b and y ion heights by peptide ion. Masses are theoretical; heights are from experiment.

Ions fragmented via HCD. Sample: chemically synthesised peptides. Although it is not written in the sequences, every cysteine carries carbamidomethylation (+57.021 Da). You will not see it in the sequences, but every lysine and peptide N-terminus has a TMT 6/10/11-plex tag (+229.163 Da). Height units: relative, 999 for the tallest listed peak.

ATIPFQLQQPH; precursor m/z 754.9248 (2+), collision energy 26
- m/z: 156.077; y: 120; label: y1
- m/z: 253.130; y: 969; label: y2
- m/z: 301.207; y: 40; label: b1
- m/z: 381.188; y: 70; label: y3
- m/z: 402.255; y: 60; label: b2
- m/z: 509.247; y: 40; label: y4
- m/z: 515.339; y: 450; label: b3
- m/z: 612.392; y: 10; label: b4
- m/z: 622.331; y: 40; label: y5
- m/z: 750.389; y: 20; label: y6
- m/z: 759.460; y: 120; label: b5
- m/z: 887.519; y: 270; label: b6
- m/z: 994.510; y: 210; label: y8
- m/z: 1000.603; y: 230; label: b7
- m/z: 1107.595; y: 20; label: y9
- m/z: 1128.661; y: 340; label: b8
- m/z: 1256.720; y: 999; label: b9

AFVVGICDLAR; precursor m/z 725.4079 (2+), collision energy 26
- m/z: 175.119; y: 519; label: y1
- m/z: 246.156; y: 50; label: y2
- m/z: 301.207; y: 529; label: b1
- m/z: 359.240; y: 999; label: y3
- m/z: 448.276; y: 420; label: b2
- m/z: 474.267; y: 50; label: y4
- m/z: 547.344; y: 519; label: b3
- m/z: 634.298; y: 110; label: y5
- m/z: 646.413; y: 500; label: b4
- m/z: 703.434; y: 240; label: b5
- m/z: 747.382; y: 50; label: y6
- m/z: 804.403; y: 440; label: y7
- m/z: 816.518; y: 280; label: b6
- m/z: 903.472; y: 490; label: y8
- m/z: 976.549; y: 60; label: b7
- m/z: 1002.540; y: 330; label: y9
- m/z: 1091.576; y: 929; label: b8
- m/z: 1149.609; y: 509; label: y10
- m/z: 1204.660; y: 120; label: b9
- m/z: 1275.697; y: 270; label: b10

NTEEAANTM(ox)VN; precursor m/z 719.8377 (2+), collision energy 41
- m/z: 133.061; y: 150; label: y1
- m/z: 232.129; y: 80; label: y2
- m/z: 344.213; y: 120; label: b1
- m/z: 445.261; y: 90; label: b2
- m/z: 574.303; y: 320; label: b3
- m/z: 703.346; y: 829; label: b4
- m/z: 774.383; y: 999; label: b5
- m/z: 845.420; y: 809; label: b6
- m/z: 959.463; y: 440; label: b7
- m/z: 1060.511; y: 60; label: b8

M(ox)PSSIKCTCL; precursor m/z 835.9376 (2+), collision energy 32
- m/z: 292.133; y: 60; label: y2
- m/z: 377.206; y: 999; label: b1
- m/z: 393.180; y: 10; label: y3
- m/z: 474.258; y: 10; label: b2
- m/z: 553.211; y: 20; label: y4
- m/z: 559.836; y: 100; label: b6^2
- m/z: 561.290; y: 30; label: b3
- m/z: 639.851; y: 100; label: b7^2
- m/z: 647.838; y: 260; label: y9^2
- m/z: 690.375; y: 120; label: b8^2
- m/z: 761.406; y: 100; label: b5
- m/z: 770.390; y: 160; label: b9^2
- m/z: 910.469; y: 170; label: y5
- m/z: 1023.553; y: 50; label: y6
- m/z: 1110.585; y: 70; label: y7
- m/z: 1197.617; y: 30; label: y8
- m/z: 1294.670; y: 619; label: y9

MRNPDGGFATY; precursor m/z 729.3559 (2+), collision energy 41
- m/z: 182.081; y: 999; label: y1
- m/z: 283.129; y: 465; label: y2
- m/z: 361.211; y: 209; label: b1
- m/z: 422.221; y: 976; label: b5^2
- m/z: 450.732; y: 151; label: b6^2
- m/z: 479.242; y: 581; label: b7^2
- m/z: 517.312; y: 221; label: b2
- m/z: 552.777; y: 639; label: b8^2
- m/z: 588.295; y: 163; label: b9^2
- m/z: 843.434; y: 639; label: b5
- m/z: 900.456; y: 139; label: b6
- m/z: 957.477; y: 639; label: b7
- m/z: 1104.546; y: 244; label: b8

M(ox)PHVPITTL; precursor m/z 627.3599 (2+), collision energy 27
- m/z: 233.150; y: 100; label: y2
- m/z: 334.197; y: 130; label: y3
- m/z: 355.696; y: 310; label: b4^2
- m/z: 377.206; y: 110; label: b1
- m/z: 404.223; y: 140; label: b5^2
- m/z: 460.765; y: 669; label: b6^2
- m/z: 511.289; y: 270; label: b7^2
- m/z: 544.334; y: 819; label: y5
- m/z: 561.813; y: 160; label: b8^2
- m/z: 611.317; y: 190; label: b3
- m/z: 643.403; y: 60; label: y6
- m/z: 710.386; y: 999; label: b4
- m/z: 877.514; y: 20; label: y8
- m/z: 920.523; y: 80; label: b6
- m/z: 1021.570; y: 20; label: b7